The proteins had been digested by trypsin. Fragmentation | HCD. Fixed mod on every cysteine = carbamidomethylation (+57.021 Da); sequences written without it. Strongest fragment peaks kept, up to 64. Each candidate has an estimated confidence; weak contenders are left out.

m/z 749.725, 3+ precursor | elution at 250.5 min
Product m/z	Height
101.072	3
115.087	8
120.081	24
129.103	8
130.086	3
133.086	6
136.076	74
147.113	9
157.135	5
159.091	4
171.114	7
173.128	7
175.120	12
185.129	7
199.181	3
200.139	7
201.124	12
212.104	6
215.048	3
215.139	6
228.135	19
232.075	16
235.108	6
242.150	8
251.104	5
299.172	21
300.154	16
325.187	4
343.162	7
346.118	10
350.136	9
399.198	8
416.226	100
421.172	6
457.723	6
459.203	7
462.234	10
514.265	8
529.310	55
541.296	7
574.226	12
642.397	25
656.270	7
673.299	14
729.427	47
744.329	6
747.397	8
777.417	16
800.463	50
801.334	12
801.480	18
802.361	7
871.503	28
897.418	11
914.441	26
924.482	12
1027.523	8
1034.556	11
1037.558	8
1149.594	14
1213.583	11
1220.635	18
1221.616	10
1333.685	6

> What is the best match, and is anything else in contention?
ACNLDVAGIIADYAASLLPSGR
ID confidence: 0.99
Also possible: -

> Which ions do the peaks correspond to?
  175.120 y1
  416.226 y4
  529.310 y5
  642.397 y6
  729.427 y7
  800.463 y8
  871.503 y9
  1034.556 y10
  1149.594 y11
  1220.635 y12
  232.075 b2
  346.118 b3
  459.203 b4
  574.226 b5
  673.299 b6
  744.329 b7
  914.441 b9
  1027.523 b10
  1213.583 b12
  399.198 y4-NH3
  656.270 b6-NH3
  897.418 b9-NH3
  157.135 IA-CO internal
  171.114 VA internal
  173.128 SL-CO internal
  185.129 IA internal
  200.139 NL-CO internal
  201.124 SL internal
  228.135 NL internal
  235.108 YA internal
  242.150 AGI internal
  300.154 IAD internal
  343.162 NLD internal
  350.136 ADY internal
  421.172 ADYA internal
  136.076 Y immonium